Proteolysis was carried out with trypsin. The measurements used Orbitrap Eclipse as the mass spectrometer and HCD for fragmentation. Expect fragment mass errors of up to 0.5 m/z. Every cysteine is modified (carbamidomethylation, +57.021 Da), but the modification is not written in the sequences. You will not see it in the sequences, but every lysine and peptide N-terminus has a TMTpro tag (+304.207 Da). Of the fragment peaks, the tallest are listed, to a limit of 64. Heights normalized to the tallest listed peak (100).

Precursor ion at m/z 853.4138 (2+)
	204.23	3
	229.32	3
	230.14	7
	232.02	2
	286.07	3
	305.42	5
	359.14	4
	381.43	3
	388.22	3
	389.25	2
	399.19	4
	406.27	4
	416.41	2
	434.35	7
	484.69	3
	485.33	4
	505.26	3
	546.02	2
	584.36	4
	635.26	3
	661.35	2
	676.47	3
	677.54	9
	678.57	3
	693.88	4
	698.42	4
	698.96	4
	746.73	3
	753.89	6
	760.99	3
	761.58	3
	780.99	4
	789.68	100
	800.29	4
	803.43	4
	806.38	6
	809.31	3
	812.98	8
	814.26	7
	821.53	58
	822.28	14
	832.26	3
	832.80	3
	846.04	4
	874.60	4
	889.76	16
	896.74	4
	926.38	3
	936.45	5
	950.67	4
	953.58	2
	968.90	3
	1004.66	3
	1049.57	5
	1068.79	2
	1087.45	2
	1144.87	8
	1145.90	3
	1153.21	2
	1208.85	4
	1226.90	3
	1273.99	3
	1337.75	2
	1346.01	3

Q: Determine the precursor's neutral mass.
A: 1704.813 Da, i.e. (m/z − 1.00728) × 2.

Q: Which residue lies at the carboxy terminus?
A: Arginine (R)

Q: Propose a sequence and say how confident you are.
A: EGM(+15.99)DM(+15.99)NYIIQR - 98%

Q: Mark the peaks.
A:
ion	m/z
y2-NH3	286.07
y3-NH3	399.19
a1	406.27
y3	416.41
b1	434.35
y6	806.38
y7-NH3	936.45
y7	953.58